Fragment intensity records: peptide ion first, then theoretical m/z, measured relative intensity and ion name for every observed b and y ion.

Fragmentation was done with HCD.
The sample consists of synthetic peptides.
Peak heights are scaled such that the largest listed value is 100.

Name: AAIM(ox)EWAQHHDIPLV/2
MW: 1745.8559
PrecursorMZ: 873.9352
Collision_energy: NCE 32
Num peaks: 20
143.081 5 b2
231.170 25 y2
256.166 25 b3
328.223 100 y3
403.201 16 b4
441.307 6 y4
532.244 12 b5
653.785 71 b11 2+
693.393 8 y6
710.327 37 b12 2+
718.323 7 b6
758.854 9 b13 2+
789.360 8 b7
830.452 9 y7
917.419 6 b8
1029.548 12 y9
1054.477 6 b9
1215.627 8 y10
1306.563 34 b11
1419.647 22 b12

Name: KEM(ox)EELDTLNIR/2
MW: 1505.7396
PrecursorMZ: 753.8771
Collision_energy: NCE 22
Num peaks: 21
175.119 15 y1
258.145 9 b2
288.203 8 y2
402.246 14 y3
405.180 10 b3
515.330 9 y4
534.223 17 b4
616.378 100 y5
625.308 13 y10 2+
663.265 15 b5
689.830 29 y11 2+
731.405 40 y6
776.349 16 b6
844.489 35 y7
891.376 58 b7
973.531 22 y8
1102.574 15 y9
1105.508 6 b9
1249.609 19 y10
1332.635 5 b11
1378.652 30 y11

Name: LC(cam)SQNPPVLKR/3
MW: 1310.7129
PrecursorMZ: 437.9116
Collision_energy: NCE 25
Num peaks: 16
175.119 15 y1
274.122 26 b2
303.214 3 y2
306.713 2 y5 2+
355.240 44 y6 2+
412.261 14 y7 2+
416.298 6 y3
476.290 6 y8 2+
489.213 3 b4
515.366 6 y4
519.806 100 y9 2+
599.822 95 y10 2+
603.255 17 b5
612.419 37 y5
709.472 43 y6
823.515 20 y7

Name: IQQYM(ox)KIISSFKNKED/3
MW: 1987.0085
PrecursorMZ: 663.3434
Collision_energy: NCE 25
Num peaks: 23
134.045 12 y1
242.150 67 b2
263.087 7 y2
370.208 12 b3
461.247 20 b7 2+
477.730 17 y8 2+
505.225 6 y4
517.789 8 b8 2+
534.272 12 y9 2+
633.320 12 y5
680.307 5 b5
728.379 10 y12 2+
780.389 9 y6
799.424 8 b13 2+
808.402 14 b6
809.911 39 y13 2+
863.471 24 b14 2+
867.421 11 y7
873.940 100 y14 2+
921.486 17 b7
937.969 15 y15 2+
954.453 51 y8
1067.537 14 y9

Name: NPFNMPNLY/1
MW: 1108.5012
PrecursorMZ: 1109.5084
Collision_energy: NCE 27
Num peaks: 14
212.103 33 b2
295.165 3 y2
359.171 36 b3
409.208 2 y3
473.214 91 b4
506.261 100 y4
604.255 99 b5
637.301 30 y5
701.308 7 b6
751.344 7 y6
815.350 6 b7
898.413 3 y7
928.435 23 b8
995.466 22 y8

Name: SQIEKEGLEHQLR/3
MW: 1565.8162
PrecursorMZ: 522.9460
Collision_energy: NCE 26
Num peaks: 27
175.119 3 y1
216.098 42 b2
277.164 10 y4 2+
288.203 3 y2
329.182 5 b3
341.685 3 y5 2+
398.227 1 y6 2+
416.262 7 y3
426.738 5 y7 2+
458.225 1 b4
491.259 5 y8 2+
507.759 2 b9 2+
553.320 9 y4
555.307 18 y9 2+
576.288 2 b10 2+
619.828 38 y10 2+
640.318 2 b11 2+
676.370 100 y11 2+
682.363 6 y5
696.859 1 b12 2+
715.362 1 b6
740.399 1 y12 2+
772.384 2 b7
852.469 3 y7
885.468 2 b8
981.511 4 y8
1014.510 2 b9

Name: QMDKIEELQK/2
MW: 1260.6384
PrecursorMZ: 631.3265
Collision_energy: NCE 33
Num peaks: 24
147.113 100 y1
260.106 16 b2
275.171 34 y2
373.181 2 b6 2+
375.133 10 b3
388.255 35 y3
437.702 2 b7 2+
444.263 19 y7 2+
494.244 8 b8 2+
501.777 12 y8 2+
503.228 7 b4
517.298 33 y4
558.274 5 b9 2+
567.297 14 y9 2+
616.312 9 b5
646.341 63 y5
745.355 6 b6
759.425 64 y6
874.398 13 b7
887.520 25 y7
987.482 14 b8
1002.547 58 y8
1115.540 7 b9
1133.587 9 y9

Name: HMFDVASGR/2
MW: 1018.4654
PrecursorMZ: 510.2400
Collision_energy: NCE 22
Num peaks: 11
175.119 4 y1
269.107 82 b2
390.210 7 y4
416.175 7 b3
441.711 4 y8 2+
489.278 13 y5
531.202 14 b4
604.305 12 y6
630.270 5 b5
751.373 100 y7
882.414 43 y8

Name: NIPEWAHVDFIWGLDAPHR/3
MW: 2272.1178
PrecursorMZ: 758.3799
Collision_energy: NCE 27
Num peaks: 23
175.119 3 y1
228.134 11 b2
240.638 1 y4 2+
298.151 1 y5 2+
409.231 5 y3
476.243 8 y8 2+
480.268 10 y4
595.295 9 y5
605.288 2 b10 2+
708.379 4 y6
765.400 20 y7
781.897 1 y13 2+
817.415 1 y14 2+
910.455 5 y15 2+
951.480 15 y8
974.976 2 y16 2+
1023.503 100 y17 2+
1209.569 3 b10
1211.632 1 y10
1322.653 4 b11
1326.659 5 y11
1425.727 3 y12
1562.786 1 y13

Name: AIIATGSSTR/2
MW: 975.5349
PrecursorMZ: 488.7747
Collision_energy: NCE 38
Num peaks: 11
175.119 21 y1
185.128 75 b2
276.167 4 y2
298.213 15 b3
363.199 6 y3
369.250 2 b4
450.231 8 y4
507.252 36 y5
608.300 75 y6
679.337 100 y7
792.421 63 y8